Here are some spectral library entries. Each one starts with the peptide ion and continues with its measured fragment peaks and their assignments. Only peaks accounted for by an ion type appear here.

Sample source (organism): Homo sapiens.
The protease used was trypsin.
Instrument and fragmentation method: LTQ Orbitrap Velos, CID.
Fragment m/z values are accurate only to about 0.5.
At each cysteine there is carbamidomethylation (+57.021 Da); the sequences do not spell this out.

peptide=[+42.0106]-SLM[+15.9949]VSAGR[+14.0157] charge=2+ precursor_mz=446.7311
m=437.9 i=100 (p-H2O 2+)
m=404.4 i=27 (y4)
m=382.4 i=19 (y7 2+)
m=503.4 i=14 (y5)
m=489.4 i=13 (b4)
m=390.4 i=13 (b3)
m=317.4 i=8 (y3)
m=576.3 i=7 (b5)
m=325.8 i=6 (y6 2+)
m=246.2 i=6 (y2)
m=372.3 i=4 (b3-H2O)
m=650.5 i=4 (y6)
m=405.4 i=2 (y4 13C)
m=471.4 i=1 (b4-H2O)
P(correct): 99%